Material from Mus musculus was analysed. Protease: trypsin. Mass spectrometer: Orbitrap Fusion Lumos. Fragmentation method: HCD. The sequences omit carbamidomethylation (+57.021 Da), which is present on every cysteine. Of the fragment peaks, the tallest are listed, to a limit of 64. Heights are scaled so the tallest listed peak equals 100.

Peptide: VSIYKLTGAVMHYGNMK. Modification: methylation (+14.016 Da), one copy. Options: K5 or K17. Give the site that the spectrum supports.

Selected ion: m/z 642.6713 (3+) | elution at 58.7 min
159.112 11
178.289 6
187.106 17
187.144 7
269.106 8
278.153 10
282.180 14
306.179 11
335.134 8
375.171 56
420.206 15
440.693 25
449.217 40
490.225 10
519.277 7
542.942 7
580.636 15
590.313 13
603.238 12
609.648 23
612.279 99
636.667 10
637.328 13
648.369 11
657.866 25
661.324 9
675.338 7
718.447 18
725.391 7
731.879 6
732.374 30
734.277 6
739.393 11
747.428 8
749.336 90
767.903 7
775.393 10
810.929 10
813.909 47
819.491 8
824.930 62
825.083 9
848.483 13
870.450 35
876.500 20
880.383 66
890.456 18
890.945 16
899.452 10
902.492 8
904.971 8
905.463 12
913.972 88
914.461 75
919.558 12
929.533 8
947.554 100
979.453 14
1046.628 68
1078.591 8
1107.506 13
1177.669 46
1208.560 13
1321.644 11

The site that agrees with y5+ at 612.279, y6+ at 749.336 and b9+ at 947.554 is K5 and not K17. Answer: K5 (VSIYK(me)LTGAVMHYGNMK).

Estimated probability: 90%
Assignments:
mz,ion
278.15,y2+
449.22,y4+
612.28,y5+
749.34,y6+
375.17,y6++
880.38,y7+
440.69,y7++
979.45,y8+
490.23,y8++
1107.51,y10+
1208.56,y11+
1321.64,y12+
661.32,y12++
732.37,y13++
813.91,y14++
542.94,y14+++
870.45,y15++
580.64,y15+++
913.97,y16++
609.65,y16+++
187.11,b2+
718.45,b6+
819.49,b7+
947.55,b9+
1046.63,b10+
1177.67,b11+
657.87,b12++
739.39,b13++
767.90,b14++
824.93,b15++
890.46,b16++
904.97,y16-H2O++
905.46,y16-NH3++
282.18,b3-H2O+
929.53,b9-H2O+
159.11,a2+
919.56,a9+
636.67,precursor-H2O+++
269.11,int MH
306.18,int YK(me)
335.13,int YGN